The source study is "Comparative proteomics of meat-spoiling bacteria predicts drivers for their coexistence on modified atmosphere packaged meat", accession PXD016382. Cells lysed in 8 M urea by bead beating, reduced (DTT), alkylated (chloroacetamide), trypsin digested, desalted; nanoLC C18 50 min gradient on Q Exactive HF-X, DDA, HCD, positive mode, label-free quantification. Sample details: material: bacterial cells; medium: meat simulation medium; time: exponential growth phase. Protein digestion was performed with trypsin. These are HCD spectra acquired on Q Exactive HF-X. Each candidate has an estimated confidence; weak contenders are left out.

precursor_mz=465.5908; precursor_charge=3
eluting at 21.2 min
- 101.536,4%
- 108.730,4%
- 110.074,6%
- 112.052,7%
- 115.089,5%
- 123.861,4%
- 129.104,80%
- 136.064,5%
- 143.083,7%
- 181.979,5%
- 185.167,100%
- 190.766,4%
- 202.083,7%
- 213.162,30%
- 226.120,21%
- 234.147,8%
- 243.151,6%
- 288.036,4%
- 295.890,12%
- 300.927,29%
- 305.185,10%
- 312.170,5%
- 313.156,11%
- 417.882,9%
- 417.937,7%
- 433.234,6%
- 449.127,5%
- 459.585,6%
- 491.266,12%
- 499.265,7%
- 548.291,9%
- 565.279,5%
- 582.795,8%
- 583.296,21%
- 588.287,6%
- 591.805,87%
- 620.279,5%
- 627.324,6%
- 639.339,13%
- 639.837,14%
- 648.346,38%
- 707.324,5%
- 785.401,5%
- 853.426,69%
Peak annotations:
a_2: 185.167
y_11^2: 591.805
y_1-H2O: 129.104
y_8: 853.426
y_12^2: 648.346
b_2: 213.162
y_11-NH3^2: 583.296
y_12-NH3^2: 639.837
y_12-H2O^2: 639.339
y_9^2: 491.266
y_3: 305.185
y_10^2: 548.291
y_2: 234.147
y_11-H2O^2: 582.795
y_5: 499.265
SN internal: 202.083
prec-H2O^3: 459.585
imm(H): 110.074
y_6: 627.324
Best candidate: VLSNKPEQGHASK (almost certain)
Modified residues: none | Molecular formula: C59H99N19O20 | Theoretical neutral mass: 1393.7314 Da | Mass error: +13.7 ppm | Matched intensity: 74% | Bonds covered: 9 of 12 | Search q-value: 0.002 | Measured neutral mass: 1393.751 Da | Specificity: one end was not made by the enzyme | Order not fixed by the main ion series: P6-E7, G9-H10, S12-K13